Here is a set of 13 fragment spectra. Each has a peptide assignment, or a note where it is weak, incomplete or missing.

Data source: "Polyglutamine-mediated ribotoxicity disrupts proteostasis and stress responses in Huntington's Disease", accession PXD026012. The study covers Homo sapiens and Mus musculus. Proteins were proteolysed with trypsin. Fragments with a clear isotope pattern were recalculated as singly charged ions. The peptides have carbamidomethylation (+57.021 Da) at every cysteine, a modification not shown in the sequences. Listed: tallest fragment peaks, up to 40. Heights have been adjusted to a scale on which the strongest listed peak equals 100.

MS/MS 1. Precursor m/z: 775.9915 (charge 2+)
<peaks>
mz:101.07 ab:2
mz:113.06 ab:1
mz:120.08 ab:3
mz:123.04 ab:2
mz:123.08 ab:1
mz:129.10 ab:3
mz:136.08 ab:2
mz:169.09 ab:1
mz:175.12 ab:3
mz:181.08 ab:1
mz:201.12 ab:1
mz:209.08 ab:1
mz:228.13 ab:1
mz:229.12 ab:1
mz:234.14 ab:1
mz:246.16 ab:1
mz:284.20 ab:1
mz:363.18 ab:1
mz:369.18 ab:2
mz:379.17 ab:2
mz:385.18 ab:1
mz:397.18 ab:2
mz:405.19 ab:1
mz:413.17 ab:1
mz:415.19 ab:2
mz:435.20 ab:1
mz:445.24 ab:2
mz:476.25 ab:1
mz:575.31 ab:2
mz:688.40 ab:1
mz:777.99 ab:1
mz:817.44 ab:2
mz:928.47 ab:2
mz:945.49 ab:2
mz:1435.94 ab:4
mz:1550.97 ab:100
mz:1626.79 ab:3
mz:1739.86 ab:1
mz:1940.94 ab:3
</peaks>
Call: DIILPFRVIPLVR, probability 0.90
Formula: C75H127N19O16; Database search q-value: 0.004
Fragment ions: {"imm. F": 120.08, "y1": 175.12, "a2": 201.12, "b2": 229.12, "y12": 1435.94, "p": 1550.97}

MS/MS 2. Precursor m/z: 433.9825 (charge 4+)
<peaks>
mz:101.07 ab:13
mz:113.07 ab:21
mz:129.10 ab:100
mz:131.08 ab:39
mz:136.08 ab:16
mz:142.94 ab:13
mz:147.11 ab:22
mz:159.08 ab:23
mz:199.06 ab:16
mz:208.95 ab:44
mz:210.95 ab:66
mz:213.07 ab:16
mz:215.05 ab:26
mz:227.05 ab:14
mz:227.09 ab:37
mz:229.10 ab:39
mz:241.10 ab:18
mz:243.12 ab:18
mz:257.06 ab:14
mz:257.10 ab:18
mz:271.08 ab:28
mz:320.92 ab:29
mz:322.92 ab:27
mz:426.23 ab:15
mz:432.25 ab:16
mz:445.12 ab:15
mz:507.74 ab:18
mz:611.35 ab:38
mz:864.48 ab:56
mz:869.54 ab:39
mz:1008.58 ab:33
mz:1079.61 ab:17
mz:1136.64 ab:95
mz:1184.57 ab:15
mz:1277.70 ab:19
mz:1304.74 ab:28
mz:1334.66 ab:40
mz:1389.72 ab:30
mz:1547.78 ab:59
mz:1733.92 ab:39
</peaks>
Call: GKSAYQDRDKPAQIR, probability 0.60
Fragment ions: {"imm. Q": 101.07, "imm. Y": 136.08, "y11": 1389.72, "y13": 1547.78}

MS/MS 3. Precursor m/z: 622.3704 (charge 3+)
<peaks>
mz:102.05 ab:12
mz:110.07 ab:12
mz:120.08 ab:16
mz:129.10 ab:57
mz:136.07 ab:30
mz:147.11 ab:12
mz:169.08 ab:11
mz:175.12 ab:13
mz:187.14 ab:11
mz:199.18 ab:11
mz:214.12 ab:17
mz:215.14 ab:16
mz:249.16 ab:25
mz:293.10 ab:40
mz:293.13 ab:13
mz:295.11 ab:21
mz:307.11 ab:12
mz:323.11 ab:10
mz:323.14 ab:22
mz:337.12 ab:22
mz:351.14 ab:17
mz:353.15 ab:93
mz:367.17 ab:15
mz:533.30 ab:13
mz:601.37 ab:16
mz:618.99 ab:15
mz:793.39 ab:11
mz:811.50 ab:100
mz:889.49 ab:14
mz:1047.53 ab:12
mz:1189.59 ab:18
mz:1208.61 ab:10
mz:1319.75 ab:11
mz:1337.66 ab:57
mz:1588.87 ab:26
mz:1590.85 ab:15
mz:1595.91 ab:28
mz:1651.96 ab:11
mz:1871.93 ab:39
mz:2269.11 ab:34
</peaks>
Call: VNAAKNKTGVAPIIDVVR, probability 0.60
Fragment ions: {"y1": 175.12, "b2": 214.12, "y5": 601.37, "y7": 811.50, "y16": 1651.96}

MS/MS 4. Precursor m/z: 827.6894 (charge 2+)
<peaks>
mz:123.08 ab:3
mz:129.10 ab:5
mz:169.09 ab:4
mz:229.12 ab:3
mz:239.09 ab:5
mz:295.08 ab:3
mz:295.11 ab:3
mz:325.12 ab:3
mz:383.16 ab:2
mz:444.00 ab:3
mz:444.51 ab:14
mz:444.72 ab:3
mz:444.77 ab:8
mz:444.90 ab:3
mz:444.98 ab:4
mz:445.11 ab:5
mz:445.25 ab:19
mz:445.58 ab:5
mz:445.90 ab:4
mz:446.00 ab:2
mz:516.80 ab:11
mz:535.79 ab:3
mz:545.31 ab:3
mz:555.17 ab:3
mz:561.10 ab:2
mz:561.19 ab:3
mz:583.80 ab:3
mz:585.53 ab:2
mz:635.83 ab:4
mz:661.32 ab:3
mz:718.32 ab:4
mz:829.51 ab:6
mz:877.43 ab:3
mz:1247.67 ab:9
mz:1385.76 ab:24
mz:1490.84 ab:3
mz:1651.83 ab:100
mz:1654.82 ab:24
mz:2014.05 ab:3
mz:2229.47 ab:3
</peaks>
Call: no confident match

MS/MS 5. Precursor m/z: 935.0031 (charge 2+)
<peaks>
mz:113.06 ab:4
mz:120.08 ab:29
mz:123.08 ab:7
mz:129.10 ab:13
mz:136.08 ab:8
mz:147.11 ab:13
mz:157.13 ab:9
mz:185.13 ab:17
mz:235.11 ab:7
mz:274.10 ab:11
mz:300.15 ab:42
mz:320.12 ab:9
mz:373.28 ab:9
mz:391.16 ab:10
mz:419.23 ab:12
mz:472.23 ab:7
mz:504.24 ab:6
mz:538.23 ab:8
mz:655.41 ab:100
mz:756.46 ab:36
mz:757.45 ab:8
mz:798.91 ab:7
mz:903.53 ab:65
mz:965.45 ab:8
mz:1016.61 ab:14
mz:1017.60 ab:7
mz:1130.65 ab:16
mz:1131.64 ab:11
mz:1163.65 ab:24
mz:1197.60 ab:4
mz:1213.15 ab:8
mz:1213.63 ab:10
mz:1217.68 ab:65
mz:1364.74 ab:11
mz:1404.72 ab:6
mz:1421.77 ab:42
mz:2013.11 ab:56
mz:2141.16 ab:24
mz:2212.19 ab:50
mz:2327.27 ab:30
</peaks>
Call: no reliable match

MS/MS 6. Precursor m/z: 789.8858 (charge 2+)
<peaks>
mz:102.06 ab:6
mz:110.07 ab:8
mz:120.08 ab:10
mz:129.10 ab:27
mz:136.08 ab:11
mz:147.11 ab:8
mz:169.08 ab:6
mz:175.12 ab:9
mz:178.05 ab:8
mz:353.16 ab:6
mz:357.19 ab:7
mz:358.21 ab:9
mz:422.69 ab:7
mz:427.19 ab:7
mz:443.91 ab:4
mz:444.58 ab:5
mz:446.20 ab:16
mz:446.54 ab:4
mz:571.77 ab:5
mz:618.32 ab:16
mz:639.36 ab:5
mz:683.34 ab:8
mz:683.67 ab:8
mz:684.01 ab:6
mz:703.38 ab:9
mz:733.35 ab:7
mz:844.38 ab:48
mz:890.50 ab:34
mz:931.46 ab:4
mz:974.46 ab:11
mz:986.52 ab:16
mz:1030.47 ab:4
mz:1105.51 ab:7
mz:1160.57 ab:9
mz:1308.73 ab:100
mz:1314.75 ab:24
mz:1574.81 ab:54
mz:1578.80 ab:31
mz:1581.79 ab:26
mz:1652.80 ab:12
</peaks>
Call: TTTGLDSAVDPVQM[+15.9949]K, probability 0.80
Fragment ions: {"y1-H2O": 129.10, "y1": 147.11, "y3-CH4SO": 358.21, "y5": 618.32, "y6": 733.35, "y10": 1105.51}

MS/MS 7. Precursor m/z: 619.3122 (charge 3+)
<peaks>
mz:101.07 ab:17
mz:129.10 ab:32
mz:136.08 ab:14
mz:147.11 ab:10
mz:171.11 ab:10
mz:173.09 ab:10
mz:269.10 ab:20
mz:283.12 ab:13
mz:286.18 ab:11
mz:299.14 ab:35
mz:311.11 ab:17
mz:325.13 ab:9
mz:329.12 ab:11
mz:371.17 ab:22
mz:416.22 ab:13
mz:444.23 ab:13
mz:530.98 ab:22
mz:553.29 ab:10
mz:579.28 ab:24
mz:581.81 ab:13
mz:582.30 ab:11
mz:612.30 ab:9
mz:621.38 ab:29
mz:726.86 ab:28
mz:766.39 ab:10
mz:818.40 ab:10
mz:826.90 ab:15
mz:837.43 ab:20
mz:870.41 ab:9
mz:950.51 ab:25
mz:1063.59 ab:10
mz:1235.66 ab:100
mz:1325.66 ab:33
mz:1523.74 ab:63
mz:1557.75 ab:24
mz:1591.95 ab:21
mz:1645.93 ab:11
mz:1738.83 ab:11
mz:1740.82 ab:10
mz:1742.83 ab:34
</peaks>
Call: IGQTMYGTGSGVTKQEAK, probability 0.90
Formula: C78H130N22O28S; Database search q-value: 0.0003
Fragment ions: {"imm. Q": 101.07, "y1-H2O": 129.10, "imm. Y": 136.08, "y1": 147.11, "b2": 171.11, "y11++": 553.29, "y12++": 581.81, "y13": 1325.66, "y15": 1557.75, "y17": 1742.83}

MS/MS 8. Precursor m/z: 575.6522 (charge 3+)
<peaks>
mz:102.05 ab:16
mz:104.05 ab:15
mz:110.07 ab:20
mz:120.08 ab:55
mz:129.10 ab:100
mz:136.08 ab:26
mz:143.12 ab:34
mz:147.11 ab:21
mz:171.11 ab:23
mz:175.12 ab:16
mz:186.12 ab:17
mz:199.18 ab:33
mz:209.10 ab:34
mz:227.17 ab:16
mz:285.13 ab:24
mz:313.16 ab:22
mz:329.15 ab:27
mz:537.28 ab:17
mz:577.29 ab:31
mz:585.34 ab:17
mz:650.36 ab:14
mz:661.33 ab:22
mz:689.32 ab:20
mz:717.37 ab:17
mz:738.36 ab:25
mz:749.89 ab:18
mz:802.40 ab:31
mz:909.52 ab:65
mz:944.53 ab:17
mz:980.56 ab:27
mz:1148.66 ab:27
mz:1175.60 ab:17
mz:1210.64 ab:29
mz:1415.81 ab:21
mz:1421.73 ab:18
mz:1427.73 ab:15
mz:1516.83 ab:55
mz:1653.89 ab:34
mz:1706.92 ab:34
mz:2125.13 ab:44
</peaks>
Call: AHSIQIMKVEEIAAGK, probability 0.90
Formula: C75H129N21O23S; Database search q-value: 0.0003
Fragment ions: {"imm. E": 102.05, "imm. M": 104.05, "imm. H": 110.07, "y1-H2O": 129.10, "y1": 147.11, "y2-H2O": 186.12, "b2": 209.10, "b5": 537.28, "b6": 650.36, "y7": 717.37, "y9": 944.53, "y14": 1516.83, "y15": 1653.89}

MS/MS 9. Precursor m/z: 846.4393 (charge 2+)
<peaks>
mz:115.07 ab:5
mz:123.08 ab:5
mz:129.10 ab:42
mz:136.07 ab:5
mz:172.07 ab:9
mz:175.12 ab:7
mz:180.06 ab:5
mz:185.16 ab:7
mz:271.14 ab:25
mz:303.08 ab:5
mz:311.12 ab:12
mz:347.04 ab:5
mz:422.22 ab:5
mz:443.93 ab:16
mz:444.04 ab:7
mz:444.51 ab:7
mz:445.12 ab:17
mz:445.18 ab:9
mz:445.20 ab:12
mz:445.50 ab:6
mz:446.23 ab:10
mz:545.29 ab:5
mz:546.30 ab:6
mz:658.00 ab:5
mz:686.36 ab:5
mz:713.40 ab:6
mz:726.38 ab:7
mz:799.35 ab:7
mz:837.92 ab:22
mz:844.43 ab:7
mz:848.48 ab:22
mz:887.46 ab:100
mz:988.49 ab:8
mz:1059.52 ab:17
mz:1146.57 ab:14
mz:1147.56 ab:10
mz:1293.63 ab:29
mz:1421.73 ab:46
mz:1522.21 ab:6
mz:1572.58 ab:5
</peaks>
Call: NGVKFSASGELGNGNIK, probability 0.90
Formula: C72H118N22O25; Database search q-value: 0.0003
Fragment ions: {"y1-H2O": 129.10, "b2": 172.07, "b3": 271.14, "b5": 546.30, "b7-H2O": 686.36, "p-NH3++": 837.92, "y8": 844.43, "y10": 988.49, "y11": 1059.52, "y12": 1146.57, "b12": 1147.56, "y13": 1293.63, "y14": 1421.73}

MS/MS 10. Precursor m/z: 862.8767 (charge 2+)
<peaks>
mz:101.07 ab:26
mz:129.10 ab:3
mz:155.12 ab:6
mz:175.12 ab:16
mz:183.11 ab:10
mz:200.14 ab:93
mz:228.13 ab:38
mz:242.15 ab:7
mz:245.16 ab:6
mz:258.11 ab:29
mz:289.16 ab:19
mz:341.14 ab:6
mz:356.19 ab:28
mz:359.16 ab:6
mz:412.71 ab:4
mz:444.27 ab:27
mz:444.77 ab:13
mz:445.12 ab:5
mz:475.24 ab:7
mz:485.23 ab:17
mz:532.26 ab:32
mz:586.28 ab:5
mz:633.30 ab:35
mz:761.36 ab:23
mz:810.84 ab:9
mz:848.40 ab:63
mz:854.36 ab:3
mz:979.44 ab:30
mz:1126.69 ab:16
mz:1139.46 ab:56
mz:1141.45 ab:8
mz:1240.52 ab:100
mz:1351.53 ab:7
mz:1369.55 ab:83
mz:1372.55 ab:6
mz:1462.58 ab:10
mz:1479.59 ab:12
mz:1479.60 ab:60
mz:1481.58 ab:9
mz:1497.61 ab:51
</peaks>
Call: NIQETCMSQTGWNR, probability 0.99
Formula: C69H109N23O25S2; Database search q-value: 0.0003
Fragment ions: {"imm. Q": 101.07, "y1": 175.12, "a2": 200.14, "b2": 228.13, "int(IQ)": 242.15, "int(QE)": 258.11, "y2": 289.16, "int(QET-H2O)": 341.14, "b3": 356.19, "int(QET)": 359.16, "y3": 475.24, "b4": 485.23, "y4": 532.26, "b5": 586.28, "y5": 633.30, "y6": 761.36, "y7": 848.40, "p-NH3++": 854.36, "y8": 979.44, "y9": 1139.46, "y10": 1240.52, "y11-H2O": 1351.53, "y11": 1369.55, "y12-H2O": 1479.60, "y12": 1497.61}

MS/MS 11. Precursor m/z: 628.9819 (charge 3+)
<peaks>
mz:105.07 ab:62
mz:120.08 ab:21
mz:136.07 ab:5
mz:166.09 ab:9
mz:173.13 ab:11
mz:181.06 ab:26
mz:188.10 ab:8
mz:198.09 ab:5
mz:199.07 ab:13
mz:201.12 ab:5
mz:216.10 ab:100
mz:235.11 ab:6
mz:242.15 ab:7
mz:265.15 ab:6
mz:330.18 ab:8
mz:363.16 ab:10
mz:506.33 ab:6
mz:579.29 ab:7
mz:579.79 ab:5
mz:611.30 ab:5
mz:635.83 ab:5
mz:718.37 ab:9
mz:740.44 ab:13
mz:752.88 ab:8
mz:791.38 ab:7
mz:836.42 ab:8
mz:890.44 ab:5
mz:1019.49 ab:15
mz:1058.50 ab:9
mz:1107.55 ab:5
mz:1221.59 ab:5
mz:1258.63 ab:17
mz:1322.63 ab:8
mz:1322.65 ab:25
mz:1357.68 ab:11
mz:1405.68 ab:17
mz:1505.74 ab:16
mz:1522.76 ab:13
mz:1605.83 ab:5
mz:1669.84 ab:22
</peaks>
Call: SQFSLTNGM[+15.9949]YPHKLVF, probability 0.99
Formula: C87H129N21O24S; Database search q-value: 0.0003
Fragment ions: {"imm. F": 120.08, "imm. Y": 136.07, "y1": 166.09, "int(SL-CO)": 173.13, "a2": 188.10, "b2-H2O": 198.09, "b2-NH3": 199.07, "int(SL)": 201.12, "b2": 216.10, "int(FS)": 235.11, "y2": 265.15, "b3": 363.16, "y4": 506.33, "y10++": 611.30, "y12++": 718.37, "y6": 740.44, "y13-H2O++": 752.88, "y15-H2O++": 890.44, "y9": 1107.55, "y10": 1221.59, "y11": 1322.65, "y13-NH3": 1505.74, "y13": 1522.76, "y14-CH4SO": 1605.83, "y14": 1669.84}

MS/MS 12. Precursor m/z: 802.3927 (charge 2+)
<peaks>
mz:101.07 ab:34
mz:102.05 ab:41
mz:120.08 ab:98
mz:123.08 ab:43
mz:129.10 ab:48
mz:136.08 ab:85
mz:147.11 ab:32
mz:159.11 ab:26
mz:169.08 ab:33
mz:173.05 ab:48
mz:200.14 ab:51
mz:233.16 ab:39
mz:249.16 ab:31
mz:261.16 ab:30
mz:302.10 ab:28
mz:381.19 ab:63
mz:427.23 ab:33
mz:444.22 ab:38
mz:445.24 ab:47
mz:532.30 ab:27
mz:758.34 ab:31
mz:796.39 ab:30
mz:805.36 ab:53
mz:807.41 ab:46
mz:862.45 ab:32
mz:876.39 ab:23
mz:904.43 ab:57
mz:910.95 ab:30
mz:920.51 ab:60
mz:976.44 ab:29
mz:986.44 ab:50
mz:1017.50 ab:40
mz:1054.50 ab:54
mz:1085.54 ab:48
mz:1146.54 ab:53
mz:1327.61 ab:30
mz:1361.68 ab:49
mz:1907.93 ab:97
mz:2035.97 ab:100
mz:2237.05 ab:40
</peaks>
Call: YLGNAVDLSSFDFR, probability 0.60
Fragment ions: {"imm. F": 120.08, "imm. Y": 136.08, "a2": 249.16, "y6": 758.34, "y8": 986.44, "y9": 1085.54, "y12": 1327.61}

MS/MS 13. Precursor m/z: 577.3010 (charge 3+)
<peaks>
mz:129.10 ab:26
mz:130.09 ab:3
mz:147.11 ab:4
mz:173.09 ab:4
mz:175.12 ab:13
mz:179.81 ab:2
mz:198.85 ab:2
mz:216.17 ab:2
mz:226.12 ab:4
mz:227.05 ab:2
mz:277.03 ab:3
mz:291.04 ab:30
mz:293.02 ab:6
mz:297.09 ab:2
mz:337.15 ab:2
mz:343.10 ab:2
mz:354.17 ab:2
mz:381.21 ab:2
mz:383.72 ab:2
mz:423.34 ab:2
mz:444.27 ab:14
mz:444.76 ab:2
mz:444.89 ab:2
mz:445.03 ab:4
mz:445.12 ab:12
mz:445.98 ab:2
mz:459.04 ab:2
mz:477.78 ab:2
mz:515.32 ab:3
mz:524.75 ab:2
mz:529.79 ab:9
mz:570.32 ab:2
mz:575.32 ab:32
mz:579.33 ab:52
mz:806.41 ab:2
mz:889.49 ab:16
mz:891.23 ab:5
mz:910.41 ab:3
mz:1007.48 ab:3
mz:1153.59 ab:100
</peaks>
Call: no reliable match